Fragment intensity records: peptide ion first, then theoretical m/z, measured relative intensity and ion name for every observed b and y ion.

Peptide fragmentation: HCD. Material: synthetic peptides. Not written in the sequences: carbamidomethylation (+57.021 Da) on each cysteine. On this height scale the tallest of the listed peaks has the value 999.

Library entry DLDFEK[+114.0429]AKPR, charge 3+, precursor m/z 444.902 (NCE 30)
175.119 [50] [y1] 229.118 [120] [b2] 272.172 [230] [y2]
344.145 [30] [b3] 357.224 [90] [y5²⁺] 400.267 [90] [y3]
421.746 [110] [y6²⁺] 471.304 [190] [y4] 495.280 [370] [y7²⁺]
552.793 [999] [y8²⁺] 609.336 [30] [y9²⁺] 713.442 [100] [y5]
842.484 [80] [y6]

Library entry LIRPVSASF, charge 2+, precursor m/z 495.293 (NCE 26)
166.086 [779] [y1] 227.175 [50] [b2] 253.118 [679] [y2]
324.155 [30] [y3] 333.719 [20] [b6²⁺] 369.237 [70] [b7²⁺]
383.277 [140] [b3] 411.187 [20] [y4] 412.753 [160] [b8²⁺]
579.398 [170] [b5] 607.309 [70] [y6] 666.430 [180] [b6]
737.467 [999] [b7] 763.410 [170] [y7] 824.499 [909] [b8]
876.494 [30] [y8]

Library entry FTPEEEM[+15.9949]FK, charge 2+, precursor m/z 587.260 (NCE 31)
147.113 [40] [y1] 249.123 [140] [b2] 294.181 [30] [y2]
441.217 [40] [y3] 463.202 [999] [y7²⁺] 513.726 [30] [y8²⁺]
570.259 [50] [y4] 699.302 [180] [y5] 828.344 [180] [y6]
925.397 [400] [y7]

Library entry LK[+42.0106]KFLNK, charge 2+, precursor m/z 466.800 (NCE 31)
147.113 [350] [y1] 261.156 [340] [y2] 284.197 [509] [b2]
374.240 [180] [y3] 393.747 [10] [b6²⁺] 410.258 [549] [y6²⁺]
412.292 [50] [b3] 521.308 [440] [y4] 559.360 [220] [b4]
649.403 [999] [y5] 672.444 [130] [b5] 786.487 [70] [b6]
819.509 [400] [y6]

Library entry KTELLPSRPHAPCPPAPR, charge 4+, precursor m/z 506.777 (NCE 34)
175.119 [90] [y1] 220.634 [30] [y4²⁺] 230.150 [30] [b2]
269.161 [310] [y5²⁺] 272.172 [60] [y2] 343.209 [60] [y3]
349.176 [20] [y6²⁺] 359.193 [30] [b3] 387.224 [40] [b10³⁺]
397.703 [90] [y7²⁺] 410.903 [40] [b11³⁺] 433.221 [10] [y8²⁺]
440.262 [629] [y4] 443.254 [40] [b12³⁺] 463.277 [20] [b8²⁺]
472.277 [60] [b4] 480.582 [20] [y13³⁺] 496.598 [30] [b13³⁺]
511.803 [20] [b9²⁺] 537.314 [999] [y5] 580.333 [150] [b10²⁺]
585.361 [80] [b5] 615.851 [290] [b11²⁺] 664.378 [40] [b12²⁺]
671.844 [20] [y12²⁺] 697.345 [80] [y6] 720.370 [310] [y13²⁺]
744.393 [60] [b13²⁺] 776.912 [60] [y14²⁺] 794.398 [70] [y7]
833.454 [50] [y15²⁺]

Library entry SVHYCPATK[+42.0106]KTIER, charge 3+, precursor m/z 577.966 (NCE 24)
175.119 [54] [y1] 187.108 [54] [b2] 324.167 [324] [b3]
408.751 [54] [y6²⁺] 459.274 [54] [y7²⁺] 487.230 [54] [b4]
518.293 [162] [y4] 543.319 [216] [y9²⁺] 623.335 [432] [y10²⁺]
646.388 [189] [y5] 704.866 [999] [y11²⁺] 773.396 [540] [y12²⁺]
917.541 [27] [y7]

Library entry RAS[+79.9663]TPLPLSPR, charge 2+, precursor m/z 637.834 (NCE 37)
175.119 [350] [y1] 228.146 [340] [b2] 272.172 [300] [y2]
285.174 [20] [y5²⁺] 359.204 [140] [y3] 390.242 [20] [y7²⁺]
395.144 [30] [b3] 440.766 [20] [y8²⁺] 472.288 [30] [y4]
496.192 [20] [b4] 569.341 [519] [y5] 682.425 [60] [y6]
706.328 [190] [b6] 779.477 [999] [y7] 880.525 [529] [y8]
916.465 [30] [b8]

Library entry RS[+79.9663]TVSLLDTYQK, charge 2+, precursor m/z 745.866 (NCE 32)
147.113 [729] [y1] 275.171 [599] [y2] 324.107 [260] [b2]
419.215 [90] [b7²⁺] 438.235 [400] [y3] 476.729 [70] [b8²⁺]
524.223 [200] [b4] 527.252 [120] [b9²⁺] 539.282 [999] [y4]
611.255 [110] [b5] 654.309 [300] [y5] 724.339 [310] [b6]
767.393 [200] [y6] 837.423 [400] [b7] 880.477 [170] [y7]
952.450 [629] [b8] 967.509 [230] [y8] 1053.498 [240] [b9]
1066.578 [70] [y9] 1167.626 [140] [y10] 1216.561 [140] [b10]
1344.620 [180] [b11]

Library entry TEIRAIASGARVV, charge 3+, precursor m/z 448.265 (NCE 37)
118.086 [50] [y1] 217.155 [60] [y2] 231.098 [310] [b2]
250.645 [150] [b4²⁺] 286.164 [90] [b5²⁺] 294.677 [40] [y6²⁺]
373.256 [80] [y3] 444.293 [210] [y4] 500.283 [430] [b4]
501.314 [759] [y5] 556.849 [919] [y11²⁺] 563.820 [20] [b11²⁺]
571.320 [529] [b5] 588.346 [999] [y6] 621.370 [290] [y12²⁺]
659.383 [549] [y7] 684.404 [180] [b6] 755.441 [90] [b7]
772.468 [60] [y8] 843.505 [110] [y9]

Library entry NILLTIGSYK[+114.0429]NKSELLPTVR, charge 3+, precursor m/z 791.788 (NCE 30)
175.119 [120] [y1] 228.134 [849] [b2] 341.218 [679] [b3]
375.235 [10] [y3] 454.302 [90] [b4] 472.288 [480] [y4]
521.816 [10] [y9²⁺] 555.350 [70] [b5] 578.838 [20] [y10²⁺]
585.372 [110] [y5] 698.456 [100] [y6] 699.907 [80] [y11²⁺]
781.438 [110] [y12²⁺] 824.954 [220] [y13²⁺] 827.499 [80] [y7]
853.465 [999] [y14²⁺] 910.007 [480] [y15²⁺] 914.531 [230] [y8]
951.538 [60] [b16²⁺] 960.531 [969] [y16²⁺] 1017.073 [709] [y17²⁺]
1042.625 [70] [y9] 1073.615 [679] [y18²⁺] 1156.668 [100] [y10]
1398.806 [30] [y11] 1561.870 [30] [y12] 1705.923 [20] [y14]